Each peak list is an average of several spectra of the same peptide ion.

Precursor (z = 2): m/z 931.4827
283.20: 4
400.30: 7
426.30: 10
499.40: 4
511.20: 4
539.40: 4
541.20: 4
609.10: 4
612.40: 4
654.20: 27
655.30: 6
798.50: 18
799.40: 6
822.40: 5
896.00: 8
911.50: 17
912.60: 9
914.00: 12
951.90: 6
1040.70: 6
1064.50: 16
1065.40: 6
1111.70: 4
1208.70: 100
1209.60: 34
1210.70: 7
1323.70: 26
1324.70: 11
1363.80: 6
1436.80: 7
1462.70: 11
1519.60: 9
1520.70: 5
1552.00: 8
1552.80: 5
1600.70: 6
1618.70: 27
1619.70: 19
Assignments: a(2) 283.20, y(4) 400.30, b(3) 426.30, y(5) 499.40, a(4) 511.20, b(4) 539.40, y(6) 612.40, b(5) 654.20, b(5) iso1 655.30, y(8) 798.50, y(8) iso1 799.40, b(7) 822.40, y(9) 911.50, y(9) iso1 912.60, y(10) 1040.70, b(9) 1064.50, b(9) iso1 1065.40, y(11) 1111.70, y(12) 1208.70, y(12) iso1 1209.60, y(13) 1323.70, y(13) iso1 1324.70, b(12) 1363.80, y(14) 1436.80, b(13) 1462.70, b(14) 1519.60, b(14) iso1 1520.70, y(15) 1552.00, y(15) iso1 1552.80, b(15)-H2O 1600.70, b(15) 1618.70, b(15) iso1 1619.70
Interpretation: YFDLDPAELGELVGVPK (secure)
Modified residues: none
Formula: C87H132N18O27
Calculated monoisotopic mass: 1860.9509 Da
Intensity explained: 91%
Cleavages seen: 13 of 16
Protein: Pre-mRNA-splicing factor brr2 (brr2, Q9UT24)
Residues: 1191-1207
Stretches of unproven order: Y1-F2, G10-E11, P16-K17

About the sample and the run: The sample originates from Schizosaccharomyces pombe. Fragmentation method: CID. Fragment tolerance: 0.5 m/z.